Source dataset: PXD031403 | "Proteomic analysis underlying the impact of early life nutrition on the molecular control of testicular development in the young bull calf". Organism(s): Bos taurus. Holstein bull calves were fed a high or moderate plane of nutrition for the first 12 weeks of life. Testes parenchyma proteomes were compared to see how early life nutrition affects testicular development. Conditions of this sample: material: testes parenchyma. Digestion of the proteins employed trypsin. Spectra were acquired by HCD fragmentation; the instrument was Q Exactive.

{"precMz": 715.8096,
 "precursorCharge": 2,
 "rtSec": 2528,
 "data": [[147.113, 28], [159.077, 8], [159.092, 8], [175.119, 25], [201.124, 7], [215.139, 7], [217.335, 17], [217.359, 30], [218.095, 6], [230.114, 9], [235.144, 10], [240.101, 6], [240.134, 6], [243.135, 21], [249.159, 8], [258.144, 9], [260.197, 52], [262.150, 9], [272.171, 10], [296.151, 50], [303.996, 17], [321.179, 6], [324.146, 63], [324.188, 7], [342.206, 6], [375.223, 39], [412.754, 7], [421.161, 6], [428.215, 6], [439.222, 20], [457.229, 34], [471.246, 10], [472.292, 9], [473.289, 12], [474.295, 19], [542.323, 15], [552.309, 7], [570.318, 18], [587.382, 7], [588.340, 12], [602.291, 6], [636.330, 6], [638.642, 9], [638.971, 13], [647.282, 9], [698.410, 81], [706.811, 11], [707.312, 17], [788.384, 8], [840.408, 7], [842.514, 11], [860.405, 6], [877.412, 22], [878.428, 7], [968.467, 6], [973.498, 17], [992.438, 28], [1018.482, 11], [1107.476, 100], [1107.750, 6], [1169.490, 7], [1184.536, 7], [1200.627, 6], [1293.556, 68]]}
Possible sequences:
  HWDDC(+57.02)ELNVSR 99%
Modifications: carbamidomethylation on C5
Chemical formula: C59H87N19O21S
Precursor error: +0.1 ppm
Matched intensity: 41%
Bonds covered: 7 of 10
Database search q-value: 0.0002
Observed mass: 1429.605 Da
Order not shown by the fragments: C5-E6, L7-V9
Ion assignments: 159.092 = immonium W, 175.119 = y1, 262.150 = y2, 296.151 = a2, 324.146 = b2, 421.161 = b3-H2O, 439.222 = y7^2+, 588.340 = y5, 647.282 = y10^2+, 706.811 = p-H2O^2+, 707.312 = p-H2O^2+ M+1, 860.405 = y7-NH3, 877.412 = y7, 992.438 = y8, 1107.476 = y9, 1169.490 = b9, 1293.556 = y10